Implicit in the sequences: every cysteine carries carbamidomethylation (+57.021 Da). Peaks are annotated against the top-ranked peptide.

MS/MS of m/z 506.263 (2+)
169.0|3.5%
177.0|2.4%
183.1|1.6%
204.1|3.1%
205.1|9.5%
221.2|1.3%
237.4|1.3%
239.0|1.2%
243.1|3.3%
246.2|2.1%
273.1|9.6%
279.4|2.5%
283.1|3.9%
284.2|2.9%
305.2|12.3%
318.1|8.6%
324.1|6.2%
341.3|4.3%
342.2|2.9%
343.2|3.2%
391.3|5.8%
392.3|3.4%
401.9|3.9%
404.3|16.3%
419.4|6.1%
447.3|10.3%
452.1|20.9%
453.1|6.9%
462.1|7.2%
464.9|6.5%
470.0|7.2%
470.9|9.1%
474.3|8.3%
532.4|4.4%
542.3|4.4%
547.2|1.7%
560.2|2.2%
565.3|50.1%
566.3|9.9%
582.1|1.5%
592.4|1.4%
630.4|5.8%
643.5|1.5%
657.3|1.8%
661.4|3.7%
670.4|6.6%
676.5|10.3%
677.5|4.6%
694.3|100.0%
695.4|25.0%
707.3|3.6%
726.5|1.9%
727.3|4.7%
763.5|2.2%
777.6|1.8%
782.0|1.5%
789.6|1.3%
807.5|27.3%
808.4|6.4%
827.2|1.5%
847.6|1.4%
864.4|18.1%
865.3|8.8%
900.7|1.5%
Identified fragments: 204.1 y2, 305.2 y3, 452.1 y4, 565.3 y5, 694.3 y6, 807.5 y7, 404.3 y7++, 864.4 y8, 205.1 b2, 318.1 b3, 447.3 b4, 560.2 b5, 707.3 b6, 542.3 b5-H2O, 177.0 a2, 453.1 y4 isotope, 566.3 y5 isotope, 695.4 y6 isotope
Peptide: FGIEIM[Oxidation]TGK
Confidence: 0.99
Mods: oxidation on M6
Formula: C45H74N10O14S
Monoisotopic mass: 1010.5107 Da
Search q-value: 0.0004
Organism: Bacillus subtilis
Measured neutral mass: 1010.511 Da
Stretches of unproven order: G8-K9

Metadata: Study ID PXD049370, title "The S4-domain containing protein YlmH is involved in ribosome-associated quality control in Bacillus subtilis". The sample derives from Bacillus subtilis subsp. subtilis str. 168. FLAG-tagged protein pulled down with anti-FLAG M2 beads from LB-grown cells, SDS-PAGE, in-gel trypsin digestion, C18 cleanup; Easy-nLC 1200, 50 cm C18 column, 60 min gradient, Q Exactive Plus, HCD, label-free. Sample conditions: strain: 168; material: cells; medium: LB; extract: anti-FLAG affinity pull-down, in-gel tryptic digest. Cleaved with trypsin. Mass spectrometer: Q Exactive Plus. Fragment masses are of low resolution, good to about 0.5 m/z.